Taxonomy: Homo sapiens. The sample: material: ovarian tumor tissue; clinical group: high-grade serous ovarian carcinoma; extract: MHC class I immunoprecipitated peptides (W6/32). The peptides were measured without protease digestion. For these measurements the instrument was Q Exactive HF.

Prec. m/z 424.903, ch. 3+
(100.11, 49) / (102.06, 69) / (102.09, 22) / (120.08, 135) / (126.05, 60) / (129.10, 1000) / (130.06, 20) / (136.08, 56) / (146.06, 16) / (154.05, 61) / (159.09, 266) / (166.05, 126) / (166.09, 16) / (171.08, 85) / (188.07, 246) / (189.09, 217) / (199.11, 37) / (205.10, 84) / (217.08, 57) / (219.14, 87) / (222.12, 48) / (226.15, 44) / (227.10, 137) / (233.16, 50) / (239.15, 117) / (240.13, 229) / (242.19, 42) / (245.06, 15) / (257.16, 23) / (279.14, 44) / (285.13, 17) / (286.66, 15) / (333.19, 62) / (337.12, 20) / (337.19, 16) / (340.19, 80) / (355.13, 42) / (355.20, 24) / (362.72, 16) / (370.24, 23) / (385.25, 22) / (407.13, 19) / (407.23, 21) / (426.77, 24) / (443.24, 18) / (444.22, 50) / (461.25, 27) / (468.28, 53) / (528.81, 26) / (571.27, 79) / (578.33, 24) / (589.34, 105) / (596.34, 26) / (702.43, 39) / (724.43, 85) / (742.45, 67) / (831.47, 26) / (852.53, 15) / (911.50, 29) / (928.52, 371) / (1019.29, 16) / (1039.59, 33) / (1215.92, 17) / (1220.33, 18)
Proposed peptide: SEKPEIKQKW
Probability correct: 0.99
Lower-ranked matches: none found
Modified residues: none | Monoisotopic mass: 1271.6874 Da | Matched intensity: 38% | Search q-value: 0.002 | Protein: Nuclear factor 1 B-type (NFIB, O00712) | Position in protein: 63-72 | Measured neutral mass: 1271.687 Da
Interpreted peaks:
m/z 102.06: imm. E
m/z 159.09: imm. W
m/z 189.09: a2
m/z 205.10: y1
m/z 217.08: b2
m/z 286.66: y4-NH3^2+
m/z 333.19: y2
m/z 337.19: internal EKP-H2O
m/z 340.19: internal PEI
m/z 355.20: internal EKP
m/z 370.24: internal IKQ
m/z 385.25: internal KQK
m/z 443.24: y3-H2O
m/z 444.22: y3-NH3
m/z 461.25: y3
m/z 468.28: internal KPEI
m/z 528.81: y8^2+
m/z 571.27: b5
m/z 589.34: y4
m/z 596.34: internal PEIKQ
m/z 702.43: y5
m/z 724.43: internal PEIKQK
m/z 831.47: y6
m/z 911.50: y7-NH3
m/z 928.52: y7
m/z 1039.59: y8-NH3